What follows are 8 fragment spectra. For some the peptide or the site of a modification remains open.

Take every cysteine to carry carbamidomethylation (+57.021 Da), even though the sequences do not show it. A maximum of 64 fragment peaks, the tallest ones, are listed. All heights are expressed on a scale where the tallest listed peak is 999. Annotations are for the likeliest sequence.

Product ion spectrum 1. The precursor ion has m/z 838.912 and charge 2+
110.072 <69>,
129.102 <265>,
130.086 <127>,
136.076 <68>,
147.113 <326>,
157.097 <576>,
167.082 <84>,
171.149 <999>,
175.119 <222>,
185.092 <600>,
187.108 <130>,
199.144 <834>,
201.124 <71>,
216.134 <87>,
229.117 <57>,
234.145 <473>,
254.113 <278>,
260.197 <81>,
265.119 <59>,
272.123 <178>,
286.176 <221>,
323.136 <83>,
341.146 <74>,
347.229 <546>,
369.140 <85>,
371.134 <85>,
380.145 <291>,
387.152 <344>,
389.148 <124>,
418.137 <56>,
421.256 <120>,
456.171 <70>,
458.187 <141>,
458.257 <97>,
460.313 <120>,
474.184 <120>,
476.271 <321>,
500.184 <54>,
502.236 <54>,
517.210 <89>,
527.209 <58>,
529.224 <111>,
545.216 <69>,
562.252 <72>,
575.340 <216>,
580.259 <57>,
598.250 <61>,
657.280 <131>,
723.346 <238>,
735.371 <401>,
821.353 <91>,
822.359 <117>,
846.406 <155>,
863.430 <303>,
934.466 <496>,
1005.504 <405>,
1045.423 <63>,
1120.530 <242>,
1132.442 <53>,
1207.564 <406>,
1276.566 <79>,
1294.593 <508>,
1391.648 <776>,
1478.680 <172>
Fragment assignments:
* 147.113 = y(1) +K
* 234.145 = y(2) +S
* 347.229 = y(3) +L
* 476.271 = y(4) +E
* 575.340 = y(5) +V
* 735.371 = y(6) +C
* 863.430 = y(7) +Q
* 934.466 = y(8) +A
* 1005.504 = y(9) +A
* 1120.530 = y(10) +D
* 1207.564 = y(11) +S
* 1294.593 = y(12) +S
* 1391.648 = y(13) +P
* 1478.680 = y(14) +S
* 199.144 = b(2) +VV
* 286.176 = b(3) +S
* 129.102 = y(1)-H2O
* 130.086 = y(1)-NH3
* 216.134 = y(2)-H2O
* 458.257 = y(4)-H2O
* 846.406 = y(7)-NH3
* 171.149 = a(2)
* 157.097 = int SP-CO
* 167.082 = int SP-H2O
* 185.092 = int SP
* 187.108 = int VS
* 201.124 = int LS
* 229.117 = int VE
* 254.113 = int SPS-H2O
* 272.123 = int SPS
* 387.152 = int PSSD
* 389.148 = int CVE
* 458.187 = int PSSDA
* 502.236 = int CVEL
* 517.210 = int QCVE
* 529.224 = int PSSDAA
Top candidate: VVSPSSDAAQCVELSK
Est. probability: 99%
Monoisotopic mass: 1675.8087 Da | Order taken from the database: none

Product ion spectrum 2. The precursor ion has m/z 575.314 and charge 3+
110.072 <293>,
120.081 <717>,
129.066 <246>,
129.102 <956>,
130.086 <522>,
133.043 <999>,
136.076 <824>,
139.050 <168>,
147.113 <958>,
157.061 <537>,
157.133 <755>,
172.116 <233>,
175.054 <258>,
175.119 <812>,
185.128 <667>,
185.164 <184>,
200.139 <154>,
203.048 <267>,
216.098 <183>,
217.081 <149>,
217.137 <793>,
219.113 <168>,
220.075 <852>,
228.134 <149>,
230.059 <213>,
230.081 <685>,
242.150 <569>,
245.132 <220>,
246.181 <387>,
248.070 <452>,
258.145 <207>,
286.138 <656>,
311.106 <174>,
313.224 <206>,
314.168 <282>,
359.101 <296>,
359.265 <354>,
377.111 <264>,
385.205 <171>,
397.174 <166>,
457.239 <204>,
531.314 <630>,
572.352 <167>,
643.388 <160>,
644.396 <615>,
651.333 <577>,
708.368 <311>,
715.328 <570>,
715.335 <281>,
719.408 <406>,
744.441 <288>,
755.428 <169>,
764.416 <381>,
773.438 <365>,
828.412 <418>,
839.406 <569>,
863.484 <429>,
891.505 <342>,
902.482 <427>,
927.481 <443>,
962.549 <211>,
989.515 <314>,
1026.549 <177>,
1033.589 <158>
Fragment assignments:
* 175.119 = y(1) +R
* 715.328 = y(7)
* 828.412 = y(8) +L
* 927.481 = y(9) +V
* 1026.549 = y(10) +V
* 185.128 = b(2) +LA
* 242.150 = b(3) +G
* 651.333 = y(7)-CH4SO
* 764.416 = y(8)-CH4SO
* 863.484 = y(9)-CH4SO
* 962.549 = y(10)-CH4SO
* 1033.589 = y(11)-CH4SO
* 157.133 = a(2)
* 110.072 = imm H
Top candidate: LAGVSGAAAVVLGAM[+15.9949]GAHR
Est. probability: 90%
Monoisotopic mass: 1722.9199 Da | Order taken from the database: L1-A2, V4-A9, G13-H18

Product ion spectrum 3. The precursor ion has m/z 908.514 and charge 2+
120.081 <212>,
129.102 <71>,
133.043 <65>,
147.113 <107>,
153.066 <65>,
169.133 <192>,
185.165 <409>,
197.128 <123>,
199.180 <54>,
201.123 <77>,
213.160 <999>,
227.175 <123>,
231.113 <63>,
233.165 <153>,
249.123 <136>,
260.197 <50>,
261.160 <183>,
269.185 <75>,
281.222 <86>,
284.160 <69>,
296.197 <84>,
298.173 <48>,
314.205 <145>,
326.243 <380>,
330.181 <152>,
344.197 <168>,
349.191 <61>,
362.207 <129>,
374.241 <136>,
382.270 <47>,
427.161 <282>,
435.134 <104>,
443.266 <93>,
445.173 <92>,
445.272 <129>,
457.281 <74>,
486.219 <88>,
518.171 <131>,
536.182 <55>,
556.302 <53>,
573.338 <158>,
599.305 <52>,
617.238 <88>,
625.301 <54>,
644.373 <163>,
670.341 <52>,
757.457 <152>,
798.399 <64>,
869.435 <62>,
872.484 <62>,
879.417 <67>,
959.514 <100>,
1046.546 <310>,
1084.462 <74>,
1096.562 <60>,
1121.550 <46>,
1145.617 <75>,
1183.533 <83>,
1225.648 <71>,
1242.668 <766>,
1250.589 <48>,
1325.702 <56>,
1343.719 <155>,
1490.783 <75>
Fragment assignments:
* 147.113 = y(1) +K
* 260.197 = y(2) +L
* 374.241 = y(3) +N
* 445.272 = y(4) +A
* 573.338 = y(5) +Q
* 644.373 = y(6) +A
* 757.457 = y(7) +L
* 872.484 = y(8) +D
* 959.514 = y(9) +S
* 1046.546 = y(10) +S
* 1145.617 = y(11) +V
* 1242.668 = y(12) +P
* 1343.719 = y(13) +T
* 1490.783 = y(14) +F
* 213.160 = b(2) +VL
* 326.243 = b(3) +L
* 129.102 = y(1)-H2O
* 1225.648 = y(12)-NH3
* 1325.702 = y(13)-H2O
* 185.165 = a(2)
* 169.133 = int PV-CO
* 197.128 = int PV
* 199.180 = int LL-CO
* 227.175 = int LL
* 231.113 = int FT-H2O
* 233.165 = int LF-CO
* 249.123 = int FT
* 261.160 = int LF
* 284.160 = int PVS
* 344.197 = int LFT-H2O
* 362.207 = int LFT
* 486.219 = int PVSSD
* 599.305 = int PVSSDL
* 120.081 = imm F
Top candidate: VLLFTPVSSDLAQANLK
Est. probability: 99%
Monoisotopic mass: 1815.0142 Da | Order taken from the database: V1-L2

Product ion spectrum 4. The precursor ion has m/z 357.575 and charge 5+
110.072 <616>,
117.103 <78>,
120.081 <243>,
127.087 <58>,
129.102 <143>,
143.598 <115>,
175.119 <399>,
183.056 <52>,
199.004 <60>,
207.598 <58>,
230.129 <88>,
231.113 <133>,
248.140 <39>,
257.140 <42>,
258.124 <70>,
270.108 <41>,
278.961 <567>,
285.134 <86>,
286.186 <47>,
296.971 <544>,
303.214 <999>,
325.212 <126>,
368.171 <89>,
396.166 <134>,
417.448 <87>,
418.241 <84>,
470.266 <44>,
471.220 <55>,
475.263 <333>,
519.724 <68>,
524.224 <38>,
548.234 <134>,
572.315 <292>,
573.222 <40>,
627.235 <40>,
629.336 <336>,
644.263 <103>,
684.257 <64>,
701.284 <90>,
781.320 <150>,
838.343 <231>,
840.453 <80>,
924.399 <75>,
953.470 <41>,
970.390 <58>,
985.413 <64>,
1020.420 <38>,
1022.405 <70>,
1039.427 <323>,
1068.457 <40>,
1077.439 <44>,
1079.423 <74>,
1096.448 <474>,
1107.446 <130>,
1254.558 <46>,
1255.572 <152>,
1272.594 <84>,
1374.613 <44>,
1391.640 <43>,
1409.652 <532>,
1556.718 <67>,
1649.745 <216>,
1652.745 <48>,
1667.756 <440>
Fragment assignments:
* 175.119 = y(1) +R
* 303.214 = y(2) +K
* 418.241 = y(3) +D
* 475.263 = y(4) +G
* 572.315 = y(5) +P
* 629.336 = y(6) +G
* 1272.594 = y(11)
* 1409.652 = y(12) +H
* 1556.718 = y(13) +F
* 286.186 = y(2)-NH3
* 143.598 = y(2)-NH3^2+
* 1255.572 = y(11)-NH3
* 1391.640 = y(12)-H2O
* 1667.756 = y(14)-NH3
* 257.140 = int FH-CO
* 270.108 = int DGP
* 285.134 = int FH
* 110.072 = imm H
* 120.081 = imm F
Top candidate: VQFHQERDDGPGDKR
Est. probability: 99%
Monoisotopic mass: 1782.8398 Da | Order taken from the database: V1-Q2, Q5-D9

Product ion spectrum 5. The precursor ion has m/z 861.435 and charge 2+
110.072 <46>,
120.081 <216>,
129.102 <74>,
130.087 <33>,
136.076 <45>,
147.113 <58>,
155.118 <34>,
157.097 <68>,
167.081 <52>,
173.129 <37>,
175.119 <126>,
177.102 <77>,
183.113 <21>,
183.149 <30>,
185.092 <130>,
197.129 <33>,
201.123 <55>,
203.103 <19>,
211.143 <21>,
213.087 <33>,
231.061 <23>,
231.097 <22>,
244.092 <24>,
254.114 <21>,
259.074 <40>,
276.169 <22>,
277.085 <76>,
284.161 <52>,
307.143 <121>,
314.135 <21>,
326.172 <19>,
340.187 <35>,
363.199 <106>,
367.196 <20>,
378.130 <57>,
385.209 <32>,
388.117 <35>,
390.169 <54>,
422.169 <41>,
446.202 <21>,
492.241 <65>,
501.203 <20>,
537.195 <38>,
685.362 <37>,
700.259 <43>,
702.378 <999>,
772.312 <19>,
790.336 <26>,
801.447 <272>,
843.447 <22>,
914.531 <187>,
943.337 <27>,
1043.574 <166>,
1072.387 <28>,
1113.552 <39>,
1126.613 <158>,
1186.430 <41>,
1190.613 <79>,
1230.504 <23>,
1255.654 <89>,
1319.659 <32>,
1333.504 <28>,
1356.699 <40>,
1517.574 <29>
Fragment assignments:
* 175.119 = y(1) +R
* 276.169 = y(2) +T
* 363.199 = y(3) +S
* 492.241 = y(4) +E
* 702.378 = y(6) +PI
* 801.447 = y(7) +V
* 914.531 = y(8) +L
* 1043.574 = y(9) +E
* 1190.613 = y(10) +M[+15.9949]
* 1319.659 = y(11) +E
* 201.123 = b(2) +LS
* 1126.613 = y(10)-CH4SO
* 1255.654 = y(11)-CH4SO
* 1356.699 = y(12)-CH4SO
* 183.113 = b(2)-H2O
* 284.161 = b(3)-H2O
* 385.209 = b(4)-H2O
* 790.336 = b(7)-H2O
* 173.129 = a(2)
* 183.149 = int PI-CO
* 185.092 = int TT-H2O
* 197.129 = int VP
* 203.103 = int TT
* 211.143 = int PI
* 213.087 = int TE-H2O
* 231.097 = int TE
* 259.074 = int EM[+15.9949]-H2O
* 277.085 = int EM[+15.9949]
* 340.187 = int PIE
* 378.130 = int TEM[+15.9949]
* 390.169 = int M[+15.9949]EL
Top candidate: LSTTEM[+15.9949]ELVPIESTR
Est. probability: 99%
Monoisotopic mass: 1720.8553 Da | Order taken from the database: L1-S2, P10-I11

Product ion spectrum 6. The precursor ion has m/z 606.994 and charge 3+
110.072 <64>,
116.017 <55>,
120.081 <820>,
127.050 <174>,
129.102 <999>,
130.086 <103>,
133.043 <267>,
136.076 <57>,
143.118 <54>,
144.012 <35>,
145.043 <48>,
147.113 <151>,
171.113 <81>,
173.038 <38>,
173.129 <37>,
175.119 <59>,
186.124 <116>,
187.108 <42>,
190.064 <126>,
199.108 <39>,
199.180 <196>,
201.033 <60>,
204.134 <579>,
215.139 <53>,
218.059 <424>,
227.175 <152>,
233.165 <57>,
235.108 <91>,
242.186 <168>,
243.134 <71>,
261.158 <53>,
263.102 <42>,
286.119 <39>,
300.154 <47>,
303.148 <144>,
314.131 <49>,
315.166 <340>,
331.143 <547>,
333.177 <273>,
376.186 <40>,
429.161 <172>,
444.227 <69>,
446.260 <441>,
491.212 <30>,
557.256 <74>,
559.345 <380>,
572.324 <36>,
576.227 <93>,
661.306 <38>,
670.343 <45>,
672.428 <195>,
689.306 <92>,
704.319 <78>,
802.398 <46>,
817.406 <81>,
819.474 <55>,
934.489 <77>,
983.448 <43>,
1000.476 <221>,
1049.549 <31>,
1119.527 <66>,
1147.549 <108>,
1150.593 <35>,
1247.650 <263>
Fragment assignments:
* 147.113 = y(1) +K
* 204.134 = y(2) +G
* 333.177 = y(3) +E
* 446.260 = y(4) +L
* 559.345 = y(5) +I
* 672.428 = y(6) +L
* 1049.549 = y(9) +DDF
* 1150.593 = y(10) +T
* 1247.650 = y(11) +P
* 218.059 = b(2) +CG
* 331.143 = b(3) +I
* 444.227 = b(4) +L
* 572.324 = b(5) +K
* 1000.476 = b(9)
* 1147.549 = b(10) +F
* 129.102 = y(1)-H2O
* 130.086 = y(1)-NH3
* 186.124 = y(2)-H2O
* 187.108 = y(2)-NH3
* 315.166 = y(3)-H2O
* 983.448 = b(9)-NH3
* 133.043 = a(1)
* 190.064 = a(2)
* 303.148 = a(3)
* 143.118 = int GI-CO
* 171.113 = int GI
* 199.108 = int PT
* 199.180 = int IL-CO
* 215.139 = int LE-CO
* 227.175 = int IL
* 233.165 = int FL-CO
* 235.108 = int DF-CO
* 242.186 = int LK
* 243.134 = int LE
* 261.158 = int FL
* 263.102 = int DF
* 300.154 = int LEG
* 376.186 = int DFL
* 429.161 = int PTDD
* 491.212 = int DDFL
* 576.227 = int PTDDF
* 120.081 = imm F
Top candidate: CGILKPTDDFLILEGK
Est. probability: 99%
Monoisotopic mass: 1817.9597 Da | Order taken from the database: C1-G2

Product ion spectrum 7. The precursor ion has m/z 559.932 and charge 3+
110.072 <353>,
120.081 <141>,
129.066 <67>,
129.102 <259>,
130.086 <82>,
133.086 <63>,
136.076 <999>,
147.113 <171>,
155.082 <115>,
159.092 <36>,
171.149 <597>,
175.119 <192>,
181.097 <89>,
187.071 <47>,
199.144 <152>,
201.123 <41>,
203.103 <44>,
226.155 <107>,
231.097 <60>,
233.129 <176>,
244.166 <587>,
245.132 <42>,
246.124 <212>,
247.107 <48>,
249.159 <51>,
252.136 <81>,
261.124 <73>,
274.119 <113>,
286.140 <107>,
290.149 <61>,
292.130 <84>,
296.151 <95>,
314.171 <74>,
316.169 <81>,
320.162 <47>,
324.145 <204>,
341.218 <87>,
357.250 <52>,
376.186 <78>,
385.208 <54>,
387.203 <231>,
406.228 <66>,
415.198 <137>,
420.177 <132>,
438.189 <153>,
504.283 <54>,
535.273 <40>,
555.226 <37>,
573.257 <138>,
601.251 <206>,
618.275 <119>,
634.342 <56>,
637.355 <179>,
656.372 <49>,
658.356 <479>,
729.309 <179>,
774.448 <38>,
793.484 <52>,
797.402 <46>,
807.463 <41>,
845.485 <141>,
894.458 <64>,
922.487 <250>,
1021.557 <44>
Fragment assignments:
* 147.113 = y(1) +K
* 618.275 = b(6)
* 129.102 = y(1)-H2O
* 130.086 = y(1)-NH3
* 201.123 = y(2)-NH3
* 601.251 = b(6)-NH3
* 729.309 = b(7)-H2O
Top candidate: QSTETAEPTKEEEAK
Est. probability: 60%

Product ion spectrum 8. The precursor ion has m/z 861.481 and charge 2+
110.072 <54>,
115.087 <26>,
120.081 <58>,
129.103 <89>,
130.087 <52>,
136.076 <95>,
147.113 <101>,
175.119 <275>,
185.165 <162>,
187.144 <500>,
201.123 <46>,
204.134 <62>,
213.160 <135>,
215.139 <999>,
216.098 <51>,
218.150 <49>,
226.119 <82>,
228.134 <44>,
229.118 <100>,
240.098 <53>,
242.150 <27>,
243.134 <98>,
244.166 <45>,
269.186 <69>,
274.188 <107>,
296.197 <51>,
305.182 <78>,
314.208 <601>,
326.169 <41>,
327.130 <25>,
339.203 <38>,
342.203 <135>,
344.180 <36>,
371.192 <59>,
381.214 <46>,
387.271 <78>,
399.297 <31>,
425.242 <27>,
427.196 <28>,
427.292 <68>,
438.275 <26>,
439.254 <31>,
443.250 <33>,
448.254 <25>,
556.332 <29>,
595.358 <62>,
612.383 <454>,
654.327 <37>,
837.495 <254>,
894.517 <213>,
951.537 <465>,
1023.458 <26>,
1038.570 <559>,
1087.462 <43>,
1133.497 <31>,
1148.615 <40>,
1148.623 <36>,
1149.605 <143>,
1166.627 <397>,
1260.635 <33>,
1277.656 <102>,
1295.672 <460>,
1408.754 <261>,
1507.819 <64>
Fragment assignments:
* 175.119 = y(1) +R
* 274.188 = y(2) +V
* 387.271 = y(3) +L
* 612.383 = y(5) +PQ
* 837.495 = y(7) +PQ
* 894.517 = y(8) +G
* 951.537 = y(9) +G
* 1038.570 = y(10) +S
* 1166.627 = y(11) +Q
* 1295.672 = y(12) +E
* 1408.754 = y(13) +I
* 1507.819 = y(14) +V
* 215.139 = b(2) +TL
* 314.208 = b(3) +V
* 427.292 = b(4) +I
* 556.332 = b(5) +E
* 595.358 = y(5)-NH3
* 1148.615 = y(11)-H2O
* 1149.605 = y(11)-NH3
* 1277.656 = y(12)-H2O
* 296.197 = b(3)-H2O
* 187.144 = a(2)
* 399.297 = a(4)
* 185.165 = int LV-CO
* 213.160 = int LV
* 216.098 = int QS
* 226.119 = int PQ
* 242.150 = int QL
* 243.134 = int IE
* 339.203 = int PQL
* 342.203 = int VIE
* 371.192 = int IEQ
* 438.275 = int PQLV
Top candidate: TLVIEQSGGPQPQLVR
Est. probability: 99%
Monoisotopic mass: 1720.9472 Da | Order taken from the database: T1-L2, P10-Q11, P12-Q13

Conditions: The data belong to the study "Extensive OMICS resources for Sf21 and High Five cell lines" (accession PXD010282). The study's record names Spodoptera frugiperda and Trichoplusia ni. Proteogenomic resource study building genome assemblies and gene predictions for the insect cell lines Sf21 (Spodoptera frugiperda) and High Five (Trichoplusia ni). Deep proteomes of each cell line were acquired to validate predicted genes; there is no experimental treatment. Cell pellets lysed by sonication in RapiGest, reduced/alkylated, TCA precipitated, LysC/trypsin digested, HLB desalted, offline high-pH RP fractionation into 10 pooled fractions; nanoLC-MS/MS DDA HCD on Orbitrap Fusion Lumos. Proteolysis: trypsin. Note that fragments of known charge are reported as if singly charged.